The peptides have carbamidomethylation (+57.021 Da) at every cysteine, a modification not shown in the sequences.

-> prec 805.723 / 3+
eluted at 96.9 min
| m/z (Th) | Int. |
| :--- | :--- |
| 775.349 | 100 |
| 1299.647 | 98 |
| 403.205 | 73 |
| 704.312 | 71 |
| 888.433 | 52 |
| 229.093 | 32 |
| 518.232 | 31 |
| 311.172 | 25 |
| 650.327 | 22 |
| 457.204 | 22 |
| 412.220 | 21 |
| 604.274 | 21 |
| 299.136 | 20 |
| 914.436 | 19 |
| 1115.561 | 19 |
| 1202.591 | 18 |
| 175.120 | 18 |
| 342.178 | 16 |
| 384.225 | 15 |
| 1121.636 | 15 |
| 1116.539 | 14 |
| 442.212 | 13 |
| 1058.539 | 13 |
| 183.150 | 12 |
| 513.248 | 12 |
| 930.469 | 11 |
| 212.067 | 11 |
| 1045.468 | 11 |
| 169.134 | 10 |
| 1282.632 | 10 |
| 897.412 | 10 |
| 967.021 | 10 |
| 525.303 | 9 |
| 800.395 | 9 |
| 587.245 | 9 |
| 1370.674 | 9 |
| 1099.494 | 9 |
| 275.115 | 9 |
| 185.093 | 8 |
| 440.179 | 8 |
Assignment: NNLDFPVNMAPSGGLIAWDGNGR - near certain
Molecular formula: C105H159N31O33S
Bond coverage: 17 of 22
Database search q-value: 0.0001
Protein: Ferroxidase-like protein (FOX1, Q8LL91)
Position in protein: 184-206
Precursor neutral mass: 2414.147 Da
Residues the ladder does not order: P6-V7, G14-L15, G20-G22
Fragment annotation: 175.120: y1, 403.205: y4, 518.232: y5, 704.312: y6, 775.349: y7, 888.433: y8, 1058.539: y10, 1115.561: y11, 1202.591: y12, 1299.647: y13, 650.327: y13(2+), 1370.674: y14, 229.093: b2, 342.178: b3, 457.204: b4, 604.274: b5, 800.395: b7, 914.436: b8, 212.067: b2-NH3, 440.179: b4-NH3, 587.245: b5-NH3, 897.412: b8-NH3, 1099.494: b10-NH3, 185.093: int(PS), 299.136: int(PSGG), 311.172: int(PVN), 412.220: int(PSGGL), 442.212: int(PVNM), 513.248: int(PVNMA), 525.303: int(PSGGLI)

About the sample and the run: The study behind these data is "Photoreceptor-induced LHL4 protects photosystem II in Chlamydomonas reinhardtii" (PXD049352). The biological material was derived from Chlamydomonas reinhardtii. Mildly lysed cells crosslinked with DMTMM, thylakoids purified and separated by BN-PAGE; LHL4 bands excised, re-crosslinked, in-gel digested; 180 min LC gradient, Orbitrap Exploris 480, stepped HCD, charge 3-8. Peptides were generated by digestion with trypsin. The instrument was Orbitrap Exploris 480.